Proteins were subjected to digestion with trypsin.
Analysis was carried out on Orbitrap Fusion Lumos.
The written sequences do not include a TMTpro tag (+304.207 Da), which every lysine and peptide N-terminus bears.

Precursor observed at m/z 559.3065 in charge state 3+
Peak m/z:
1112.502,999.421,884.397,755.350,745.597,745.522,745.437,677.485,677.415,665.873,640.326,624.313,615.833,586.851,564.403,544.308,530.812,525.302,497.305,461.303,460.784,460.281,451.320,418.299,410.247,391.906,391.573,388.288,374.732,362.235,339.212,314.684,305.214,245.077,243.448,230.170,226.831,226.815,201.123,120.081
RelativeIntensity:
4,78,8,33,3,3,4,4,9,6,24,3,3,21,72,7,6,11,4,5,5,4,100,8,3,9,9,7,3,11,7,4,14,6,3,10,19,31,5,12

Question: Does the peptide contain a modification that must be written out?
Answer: Negative.

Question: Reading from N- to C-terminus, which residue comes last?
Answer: Lysine (K)

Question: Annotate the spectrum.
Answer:
m/z 451.320: y1 +K
m/z 564.403: y2 +L
m/z 677.485: y3 +I
m/z 362.235: b1 +G
m/z 525.302: b2 +Y
m/z 640.326: b3 +D
m/z 755.350: b4 +D
m/z 884.397: b5 +E
m/z 999.421: b6 +D
m/z 1112.502: b7 +I
m/z 497.305: a2
m/z 245.077: int DE
m/z 305.214: cleaved tag

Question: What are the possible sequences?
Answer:
1) GYDDEDILK | 99%